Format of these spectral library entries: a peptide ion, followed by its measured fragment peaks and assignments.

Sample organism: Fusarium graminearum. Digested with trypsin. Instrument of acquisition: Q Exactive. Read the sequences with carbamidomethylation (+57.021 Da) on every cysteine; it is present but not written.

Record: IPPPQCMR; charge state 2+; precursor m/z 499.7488
70.0661: 1000 [imm P]
77.9401: 14
84.0453: 65 [imm Q-NH3]
84.0815: 49
84.2271: 14
86.0973: 345 [imm L/I]
98.0608: 110
101.0716: 28 [imm Q]
104.9948: 17
106.8898: 16
110.0718: 23
126.0556: 166
129.1027: 40
130.0862: 21
147.1131: 21
158.0929: 18 [y1-NH3+]
163.0005: 19
167.1180: 44 [internal PP-CO]
175.1193: 44 [y1+]
183.1496: 268 [a2+]
195.1134: 73 [internal PP]
211.1449: 154 [b2+]
337.6425: 18 [y5-NH3++]
346.1558: 228 [y5++]
374.5916: 21
386.2197: 23
394.6817: 802 [y6++]
443.2081: 528 [y7++]
594.2495: 45 [y4+]
614.2491: 19
631.2706: 20
632.2639: 19
674.2790: 25 [y5-NH3+]
691.3033: 410 [y5+]
721.1537: 19
728.3245: 37
771.3307: 80 [y6-NH3+]
788.3560: 914 [y6+]
885.4021: 56 [y7+]
Match probability: 0.99

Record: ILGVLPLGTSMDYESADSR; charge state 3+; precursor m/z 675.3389
175.1197: 108 [y1+]
183.1497: 243 [internal LP-CO]
191.0854: 53
199.1810: 401 [a2+]
211.1444: 163 [internal LP]
227.1024: 44
227.1760: 244 [b2+]
245.1249: 52 [y2-NH3+]
247.0743: 44 [internal MD]
251.1032: 110
262.1516: 1000 [y2+]
265.1185: 57 [internal YE-CO]
268.1659: 103 [internal PLG]
270.1819: 277 [internal LGV]
284.1973: 253 [b3+]
293.1131: 55 [internal YE]
334.1074: 87 [internal SMD]
338.2445: 59
351.2035: 92
355.2708: 261 [a4+]
369.2139: 65 [internal PLGT]
377.1793: 156 [y3+]
381.2527: 54 [internal LPLG]
383.2661: 321 [b4+]
397.2800: 44
438.2358: 68
448.2172: 131 [y4+]
451.3288: 48
468.3536: 77 [a5+]
496.3511: 128 [b5+]
507.2945: 98
535.2488: 734 [y5+]
593.4072: 81 [b6+]
594.3234: 44
605.3811: 44
646.2775: 112 [y6-H2O+]
664.2917: 459 [y6+]
684.3019: 62
702.3150: 325
706.4830: 44 [b7+]
720.4081: 53
755.8303: 81 [y14-H2O++]
756.3300: 84 [y14-H2O++ 13C]
764.8354: 70 [y14++]
765.3423: 77 [y14++ 13C]
815.3986: 59
827.3558: 521 [y7+]
916.5364: 72
942.3820: 559 [y8+]
953.4777: 62
1013.5751: 49
1073.4169: 171 [y9+]
1160.4526: 199 [y10+]
1197.6521: 47 [b12+]
1261.5033: 43 [y11+]
1300.5109: 50 [y12-H2O+]
1301.5143: 57 [y12-H2O+ 13C]
1318.5282: 140 [y12+]
1319.5306: 156 [y12+ 13C]
1431.6178: 48 [y13+]
1510.6503: 45 [y14-H2O+]
1511.6511: 64 [y14-H2O+ 13C]
1528.6520: 66 [y14+]
1529.6794: 51
Match probability: 0.99

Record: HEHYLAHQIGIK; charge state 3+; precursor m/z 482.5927
101.0718: 83 [imm Q]
110.0719: 1000 [imm H]
129.1028: 284 [y1-H2O+]
130.0867: 304 [y1-NH3+]
136.0761: 279 [imm Y]
138.0667: 29
147.1131: 274 [y1+]
155.0928: 31
176.0819: 30
181.1085: 31 [internal AH-CO]
188.5906: 40
209.1035: 43 [internal AH]
221.1040: 52
239.1144: 120 [a2+]
249.0987: 154 [b2-H2O+]
260.1975: 40 [y2+]
266.1252: 68 [internal HQ]
267.1086: 264 [b2+]
273.1361: 64 [internal HY-CO]
284.1202: 50 [b4++]
299.1712: 44 [internal QIG]
301.1294: 60 [internal HY]
317.2188: 82 [y3+]
326.6650: 53
337.1625: 69 [internal AHQ]
339.4951: 27
348.2148: 63 [y6++]
368.1474: 38
386.1582: 257 [b3-H2O+]
396.2004: 44
404.1685: 118 [b3+]
430.1734: 48 [internal EHY]
430.3044: 77 [y4+]
430.7127: 114
436.2314: 28 [internal HQIG]
444.7118: 123 [b7++]
450.2491: 38 [internal LAHQ]
453.2239: 164
458.1695: 107
460.7423: 33
485.2522: 37 [internal HYLA]
494.7430: 68
508.7393: 235 [b8++]
539.2371: 39 [a4+]
540.3538: 47
541.3405: 68 [y5-NH3+]
558.3619: 60 [y5+]
567.2322: 139 [b4+]
571.2565: 30
585.2809: 36 [b10-NH3++]
590.3361: 41 [y10++]
593.7939: 77 [b10++]
613.3090: 31
620.3541: 32
652.3166: 29
680.3147: 58 [b5+]
695.4243: 84 [y6+]
723.3554: 29 [a6+]
751.3546: 189 [b6+]
766.4617: 86 [y7+]
860.4256: 29
879.5521: 56
888.4152: 83 [b7+]
1042.6061: 38 [y9+]
Match probability: 0.99

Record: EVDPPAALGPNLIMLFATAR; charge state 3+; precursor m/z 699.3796
169.0974: 35 [internal PA]
175.1193: 114 [y1+]
183.1133: 136
201.1239: 182 [a2+]
211.1076: 75 [b2-H2O+]
212.1033: 120 [internal PN]
217.1375: 95 [internal IM-CO]
229.1174: 28 [b2+]
240.1352: 57 [internal PAA]
245.1322: 63 [internal IM]
246.1562: 50 [y2+]
266.1504: 66 [internal PPA]
269.1250: 71 [internal GPN]
325.1876: 53 [internal PNL]
326.1363: 76 [b3-H2O+]
330.1772: 42 [y3-NH3+]
337.1881: 141 [internal PPAA]
347.2060: 74 [y3+]
354.2142: 28
382.2091: 78 [internal LGPN]
393.1877: 46
393.2463: 33
416.2413: 115
418.2416: 220 [y4+]
422.2777: 34
423.1898: 69 [b4-H2O+]
450.2724: 145 [internal PPAAL]
452.2144: 40
467.2969: 40
473.7555: 27
478.2690: 36
495.2964: 47
507.2920: 51 [internal PPAALG]
520.2393: 37 [b5-H2O+]
548.2870: 38 [y5-NH3+]
565.3101: 582 [y5+]
587.8098: 42
591.2787: 44 [b6-H2O+]
609.2880: 44 [b6+]
622.3237: 27
662.3124: 63 [b7-H2O+]
678.3951: 465 [y6+]
680.3215: 143 [b7+]
718.3906: 125
734.4183: 61
793.4108: 215 [b8+]
803.4779: 33
809.4360: 1000 [y7+]
814.4363: 28
831.4731: 214
850.4376: 99 [b9+]
876.9983: 48 [y17++]
877.4982: 87 [y17++ 13C]
922.5197: 338 [y8+]
944.5593: 68
946.4940: 92
1035.6106: 119 [y9+]
1059.5909: 30
1061.5300: 87 [b11+]
1149.6483: 49 [y10+]
1174.6162: 113 [b12+]
1246.7030: 78 [y11+]
1287.6998: 29 [b13+]
1303.7208: 145 [y12+]
Match probability: 0.99

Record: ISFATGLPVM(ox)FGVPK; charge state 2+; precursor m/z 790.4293
112.0759: 155
120.0813: 885 [imm F]
129.1028: 312 [y1-H2O+]
130.0861: 92 [y1-NH3+]
136.0756: 154
143.1181: 141
147.1130: 183 [y1+]
159.0921: 96
169.1340: 87
171.1131: 145
173.1290: 168 [a2+]
175.1198: 119
183.1140: 94 [b2-H2O+]
185.1653: 175
197.1296: 88
201.1235: 219 [b2+]
207.1139: 140
213.1598: 90
214.1190: 91
219.1141: 96
226.1559: 110 [y2-H2O+]
235.1082: 145
242.1502: 102
244.1660: 566 [y2+]
268.1306: 114
270.1818: 115
306.1459: 139 [internal SFA]
330.1831: 360 [b3-H2O+]
338.1719: 139
339.1686: 129
344.1635: 207 [internal PVM(ox)]
348.1915: 90 [b3+]
357.2501: 136
389.1812: 131
428.1922: 126
445.7433: 86 [y8++]
446.2036: 137
472.2699: 129
484.2562: 95
487.2905: 108
491.2317: 82 [internal PVM(ox)F]
547.3270: 111 [y5+]
548.2581: 215 [internal PVM(ox)FG]
559.2880: 154 [b6-H2O+]
583.3267: 216
607.8173: 81
619.3263: 197
647.3281: 458
681.3018: 96
694.3786: 86
726.3662: 92
727.3661: 126
744.3900: 89
749.8856: 183
759.3917: 134
826.4855: 534 [y8-CH4SO+]
890.4848: 1000 [y8+]
996.5852: 160 [y10-CH4SO+]
1004.5610: 96
1014.5100: 89
1060.5994: 320 [y10+]
1097.6377: 168 [y11-CH4SO+]
1161.6360: 193 [y11+]
1232.6693: 138 [y12+]
Match probability: 0.99